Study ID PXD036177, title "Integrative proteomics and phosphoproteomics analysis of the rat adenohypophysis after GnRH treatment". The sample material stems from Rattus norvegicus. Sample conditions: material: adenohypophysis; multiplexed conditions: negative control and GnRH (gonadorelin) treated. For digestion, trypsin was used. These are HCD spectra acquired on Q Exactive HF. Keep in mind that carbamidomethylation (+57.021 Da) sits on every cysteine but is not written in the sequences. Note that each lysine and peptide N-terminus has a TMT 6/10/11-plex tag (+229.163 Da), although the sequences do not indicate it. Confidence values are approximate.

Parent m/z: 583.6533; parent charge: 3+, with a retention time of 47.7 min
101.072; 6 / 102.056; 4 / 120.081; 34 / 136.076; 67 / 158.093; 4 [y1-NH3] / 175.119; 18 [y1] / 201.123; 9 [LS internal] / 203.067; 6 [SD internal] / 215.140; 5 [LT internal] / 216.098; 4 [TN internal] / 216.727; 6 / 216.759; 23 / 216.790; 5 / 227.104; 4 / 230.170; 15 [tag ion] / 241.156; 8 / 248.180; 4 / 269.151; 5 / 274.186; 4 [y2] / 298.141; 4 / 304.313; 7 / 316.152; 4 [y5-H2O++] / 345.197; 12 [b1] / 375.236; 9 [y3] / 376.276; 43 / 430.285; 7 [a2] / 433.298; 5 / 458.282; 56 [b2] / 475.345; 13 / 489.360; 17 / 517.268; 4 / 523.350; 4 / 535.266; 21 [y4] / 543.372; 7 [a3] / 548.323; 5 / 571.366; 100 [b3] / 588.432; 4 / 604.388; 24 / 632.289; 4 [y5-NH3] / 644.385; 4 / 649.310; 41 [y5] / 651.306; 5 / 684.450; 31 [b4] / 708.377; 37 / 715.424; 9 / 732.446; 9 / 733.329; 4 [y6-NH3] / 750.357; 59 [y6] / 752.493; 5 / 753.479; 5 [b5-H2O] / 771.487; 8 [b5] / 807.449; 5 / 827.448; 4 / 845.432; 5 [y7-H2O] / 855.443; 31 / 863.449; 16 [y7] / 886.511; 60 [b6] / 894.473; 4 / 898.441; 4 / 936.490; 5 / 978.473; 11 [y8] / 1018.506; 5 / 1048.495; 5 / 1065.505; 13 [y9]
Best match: DILLSDLTNCTVR (almost certain, 99%)
Mods: only the fixed ones | Formula: C71[13C]4H130N19[15N]O25S | Calculated mass: 1747.9341 Da | Mass error: +2.3 ppm | Share of listed intensity explained: 56% | Backbone bonds with an ion: 12 of 12 | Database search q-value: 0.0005 | Protein's organism: Rattus norvegicus | Precursor neutral mass: 1747.938 Da